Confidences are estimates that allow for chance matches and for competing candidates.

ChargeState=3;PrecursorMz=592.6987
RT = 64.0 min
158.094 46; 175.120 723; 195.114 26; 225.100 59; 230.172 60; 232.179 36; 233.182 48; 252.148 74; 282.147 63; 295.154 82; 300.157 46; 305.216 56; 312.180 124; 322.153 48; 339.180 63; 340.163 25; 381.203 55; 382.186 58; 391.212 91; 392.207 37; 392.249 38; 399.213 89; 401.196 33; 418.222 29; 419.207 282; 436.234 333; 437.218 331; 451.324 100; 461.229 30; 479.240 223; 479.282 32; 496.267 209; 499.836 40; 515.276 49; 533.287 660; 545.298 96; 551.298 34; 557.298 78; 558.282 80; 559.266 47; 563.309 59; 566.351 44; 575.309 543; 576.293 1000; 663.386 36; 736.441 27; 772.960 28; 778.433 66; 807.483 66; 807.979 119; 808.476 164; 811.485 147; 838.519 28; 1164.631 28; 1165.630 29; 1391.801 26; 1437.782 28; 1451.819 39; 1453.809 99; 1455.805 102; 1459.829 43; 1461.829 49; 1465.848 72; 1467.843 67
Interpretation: [TMTpro]-SSLADK[TMTpro]DK[TMTpro], 90%
Modified residues: a TMTpro tag on the N-terminus, a TMTpro tag on K6 and a TMTpro tag on K8; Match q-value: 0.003; From protein: Syntabulin (Sybu, Q8BHS8); Position in protein: 350-357
Assignments: 451.324 (y1); 778.433 (b5); 305.216 (cleaved tag); 566.351 (y2); 499.836 (y3++); 392.249 (b1); 663.386 (b7++); 479.282 (b2)

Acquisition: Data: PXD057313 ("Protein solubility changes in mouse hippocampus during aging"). The sample was taken from Mus musculus. Conditions of this sample: run type: fraction series; material: hippocampus; fraction: 1. Digestion of the proteins employed trypsin. Instrument = Orbitrap Exploris 480; fragmentation = HCD.